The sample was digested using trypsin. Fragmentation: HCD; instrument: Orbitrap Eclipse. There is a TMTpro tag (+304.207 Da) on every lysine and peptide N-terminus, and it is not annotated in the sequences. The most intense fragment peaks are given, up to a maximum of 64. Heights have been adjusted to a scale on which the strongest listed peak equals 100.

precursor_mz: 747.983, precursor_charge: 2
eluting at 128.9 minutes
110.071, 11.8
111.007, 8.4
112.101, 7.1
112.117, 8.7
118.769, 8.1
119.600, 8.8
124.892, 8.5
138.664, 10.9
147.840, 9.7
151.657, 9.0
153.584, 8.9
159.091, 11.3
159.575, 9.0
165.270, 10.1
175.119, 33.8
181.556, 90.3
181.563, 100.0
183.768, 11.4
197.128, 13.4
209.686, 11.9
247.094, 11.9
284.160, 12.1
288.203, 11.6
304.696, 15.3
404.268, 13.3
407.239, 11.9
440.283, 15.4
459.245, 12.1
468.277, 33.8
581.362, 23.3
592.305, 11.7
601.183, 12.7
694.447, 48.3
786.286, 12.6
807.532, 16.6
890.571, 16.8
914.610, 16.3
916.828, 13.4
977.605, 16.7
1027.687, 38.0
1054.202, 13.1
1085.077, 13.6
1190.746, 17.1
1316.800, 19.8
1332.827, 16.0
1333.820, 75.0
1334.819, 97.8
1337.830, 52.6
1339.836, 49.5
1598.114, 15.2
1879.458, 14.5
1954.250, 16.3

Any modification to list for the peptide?
None.

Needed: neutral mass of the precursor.
Subtract 1.00728 from the m/z and multiply the result by 2: 1493.951 Da.

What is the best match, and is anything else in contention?
1. YLLLTSIVLR	0.99

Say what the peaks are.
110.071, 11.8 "?"
111.007, 8.4 "?"
112.101, 7.1 "?"
112.117, 8.7 "?"
118.769, 8.1 "?"
119.600, 8.8 "?"
124.892, 8.5 "?"
138.664, 10.9 "?"
147.840, 9.7 "?"
151.657, 9.0 "?"
153.584, 8.9 "?"
159.091, 11.3 "?"
159.575, 9.0 "?"
165.270, 10.1 "?"
175.119, 33.8 "y1"
181.556, 90.3 "?"
181.563, 100.0 "?"
183.768, 11.4 "?"
197.128, 13.4 "?"
209.686, 11.9 "?"
247.094, 11.9 "?"
284.160, 12.1 "?"
288.203, 11.6 "y2"
304.696, 15.3 "?"
404.268, 13.3 "?"
407.239, 11.9 "?"
440.283, 15.4 "a1"
459.245, 12.1 "?"
468.277, 33.8 "b1"
581.362, 23.3 "b2"
592.305, 11.7 "?"
601.183, 12.7 "?"
694.447, 48.3 "b3"
786.286, 12.6 "?"
807.532, 16.6 "b4"
890.571, 16.8 "b5-H2O"
914.610, 16.3 "y8"
916.828, 13.4 "?"
977.605, 16.7 "b6-H2O"
1027.687, 38.0 "y9"
1054.202, 13.1 "?"
1085.077, 13.6 "?"
1190.746, 17.1 "?"
1316.800, 19.8 "?"
1332.827, 16.0 "?"
1333.820, 75.0 "?"
1334.819, 97.8 "?"
1337.830, 52.6 "?"
1339.836, 49.5 "?"
1598.114, 15.2 "?"
1879.458, 14.5 "?"
1954.250, 16.3 "?"

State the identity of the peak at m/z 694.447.
Peak m/z 694.447 -> b3: the first 3 residues (YLL), charge 1+.

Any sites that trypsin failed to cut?
There are none.

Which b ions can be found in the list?
b1, b2, b3 and b4.

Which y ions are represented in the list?
y1, y2, y8 and y9.